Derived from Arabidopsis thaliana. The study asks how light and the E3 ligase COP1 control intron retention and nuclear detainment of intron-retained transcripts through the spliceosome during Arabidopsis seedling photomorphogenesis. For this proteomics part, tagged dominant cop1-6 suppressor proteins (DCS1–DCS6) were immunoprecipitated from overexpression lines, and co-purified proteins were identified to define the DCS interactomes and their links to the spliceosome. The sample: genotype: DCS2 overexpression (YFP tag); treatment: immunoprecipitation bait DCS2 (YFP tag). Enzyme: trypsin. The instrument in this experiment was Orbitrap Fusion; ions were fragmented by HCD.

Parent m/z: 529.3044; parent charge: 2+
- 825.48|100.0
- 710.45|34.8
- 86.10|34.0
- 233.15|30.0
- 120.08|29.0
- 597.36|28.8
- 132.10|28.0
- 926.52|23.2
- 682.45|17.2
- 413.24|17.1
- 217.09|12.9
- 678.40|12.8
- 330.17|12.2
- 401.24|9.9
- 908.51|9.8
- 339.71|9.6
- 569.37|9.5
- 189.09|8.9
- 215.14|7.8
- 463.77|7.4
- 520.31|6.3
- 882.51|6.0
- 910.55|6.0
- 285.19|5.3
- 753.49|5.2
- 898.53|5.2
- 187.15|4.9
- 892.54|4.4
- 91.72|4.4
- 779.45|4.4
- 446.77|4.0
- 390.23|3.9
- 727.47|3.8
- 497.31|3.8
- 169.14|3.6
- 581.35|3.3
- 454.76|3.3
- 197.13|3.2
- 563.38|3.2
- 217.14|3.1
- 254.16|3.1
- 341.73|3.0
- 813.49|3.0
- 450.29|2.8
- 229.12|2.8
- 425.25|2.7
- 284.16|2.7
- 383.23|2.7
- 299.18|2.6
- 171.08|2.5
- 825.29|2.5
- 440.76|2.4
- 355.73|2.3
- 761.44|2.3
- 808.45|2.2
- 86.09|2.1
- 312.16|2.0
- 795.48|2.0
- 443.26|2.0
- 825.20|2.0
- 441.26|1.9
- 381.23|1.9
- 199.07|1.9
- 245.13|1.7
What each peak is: 132.10 (y1) | 233.15 (y2) | 813.49 (y7) | 910.55 (y8) | 245.13 (b2) | 401.24 (b3) | 597.36 (b5) | 299.18 (b5(2+)) | 710.45 (b6) | 355.73 (b6(2+)) | 825.48 (b7) | 413.24 (b7(2+)) | 926.52 (b8) | 463.77 (b8(2+)) | 215.14 (y2-18) | 330.17 (y3-18) | 443.26 (y4-18) | 795.48 (y7-18) | 892.54 (y8-18) | 446.77 (y8-18(2+)) | 383.23 (b3-18) | 808.45 (b7-17) | 908.51 (b8-18) | 454.76 (b8-18(2+)) | 217.14 (a2) | 569.37 (a5) | 682.45 (a6) | 898.53 (a8) | 520.31 (precursor-18(2+)) | 169.14 (internal-PV-28) | 189.09 (internal-DT-28) | 197.13 (internal-PV) | 199.07 (internal-DT-18) | 217.09 (internal-DT) | 229.12 (internal-LD) | 254.16 (internal-PR) | 425.25 (internal-PVLD) | 450.29 (internal-PRPV) | 563.38 (internal-PRPVL) | 678.40 (internal-PRPVLD) | 86.10 (imm L/I) | 120.08 (imm F)
Rank 1: FPRPVLDTL [99%]
PTMs: none | Chemical formula: C50H80N12O13 | Error: -2.4 ppm | Cleavages seen: 7 of 8 | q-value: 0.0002 | Taxon: Arabidopsis thaliana | Precursor neutral mass: 1056.594 Da